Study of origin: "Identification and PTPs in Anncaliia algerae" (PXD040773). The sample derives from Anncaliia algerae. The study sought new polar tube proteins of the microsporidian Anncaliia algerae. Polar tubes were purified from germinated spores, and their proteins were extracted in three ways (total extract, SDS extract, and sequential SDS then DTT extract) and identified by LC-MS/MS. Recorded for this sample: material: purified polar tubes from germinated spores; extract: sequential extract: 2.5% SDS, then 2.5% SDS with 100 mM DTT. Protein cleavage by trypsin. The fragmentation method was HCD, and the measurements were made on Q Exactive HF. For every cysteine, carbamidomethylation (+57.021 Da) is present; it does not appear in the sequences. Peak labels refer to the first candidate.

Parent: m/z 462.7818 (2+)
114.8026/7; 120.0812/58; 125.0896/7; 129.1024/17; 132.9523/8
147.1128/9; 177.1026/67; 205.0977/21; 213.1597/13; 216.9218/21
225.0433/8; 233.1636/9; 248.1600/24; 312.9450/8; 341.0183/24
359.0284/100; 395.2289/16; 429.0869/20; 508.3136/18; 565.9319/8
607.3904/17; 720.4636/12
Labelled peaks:
- 120.0812: imm. F
- 129.1024: y1-H2O
- 147.1128: y1
- 177.1026: a2
- 205.0977: b2
- 213.1597: int. LV
- 248.1600: y2
- 395.2289: y3
- 508.3136: y4
- 607.3904: y5
- 720.4636: y6
Candidate: GFLVLFTK (near certain)
Calculated monoisotopic mass: 923.5480 Da; Matched intensity: 55%; Backbone bonds with an ion: 6 of 7; Protein: leucyl aminopeptidase (H312_03374, A0A059EWH2); Residues: 16-23; Species: Anncaliia algerae; Neutral mass: 923.549 Da